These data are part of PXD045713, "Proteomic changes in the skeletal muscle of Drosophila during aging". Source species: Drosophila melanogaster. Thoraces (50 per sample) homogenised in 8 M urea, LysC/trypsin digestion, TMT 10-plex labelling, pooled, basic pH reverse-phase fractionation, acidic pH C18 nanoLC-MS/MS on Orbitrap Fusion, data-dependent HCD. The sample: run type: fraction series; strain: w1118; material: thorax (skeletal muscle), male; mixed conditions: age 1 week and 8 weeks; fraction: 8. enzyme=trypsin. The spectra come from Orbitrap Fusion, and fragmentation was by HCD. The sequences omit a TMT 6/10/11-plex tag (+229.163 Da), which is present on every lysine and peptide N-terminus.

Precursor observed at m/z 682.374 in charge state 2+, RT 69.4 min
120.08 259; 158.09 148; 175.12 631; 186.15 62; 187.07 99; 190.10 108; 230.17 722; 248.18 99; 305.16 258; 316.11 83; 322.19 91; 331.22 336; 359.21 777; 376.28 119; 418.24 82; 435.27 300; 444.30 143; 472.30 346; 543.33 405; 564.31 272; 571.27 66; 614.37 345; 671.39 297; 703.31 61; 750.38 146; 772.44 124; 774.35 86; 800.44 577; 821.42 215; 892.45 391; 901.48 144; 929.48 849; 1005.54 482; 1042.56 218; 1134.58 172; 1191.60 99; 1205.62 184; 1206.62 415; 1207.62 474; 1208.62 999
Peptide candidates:
1. EIAAGEELFR (prob. 99%)
Calculated monoisotopic mass: 1362.7346 Da
Share of listed intensity explained: 75%
Bond coverage: 9 of 9
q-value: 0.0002
Measured neutral mass: 1362.733 Da
Fragment assignments:
120.08 259 F immonium; 158.09 148 y1-NH3; 175.12 631 y1; 186.15 62 unknown; 187.07 99 int GE; 190.10 108 unknown; 230.17 722 intact tag; 248.18 99 unknown; 305.16 258 y2-NH3; 316.11 83 int GEE; 322.19 91 y2; 331.22 336 a1; 359.21 777 b1; 376.28 119 unknown; 418.24 82 y3-NH3; 435.27 300 y3; 444.30 143 a2; 472.30 346 b2; 543.33 405 b3; 564.31 272 y4; 571.27 66 unknown; 614.37 345 b4; 671.39 297 b5; 703.31 61 unknown; 750.38 146 y6; 772.44 124 a6; 774.35 86 unknown; 800.44 577 b6; 821.42 215 y7; 892.45 391 y8; 901.48 144 a7; 929.48 849 b7; 1005.54 482 y9; 1042.56 218 b8; 1134.58 172 unknown; 1191.60 99 unknown; 1205.62 184 unknown; 1206.62 415 unknown; 1207.62 474 unknown; 1208.62 999 unknown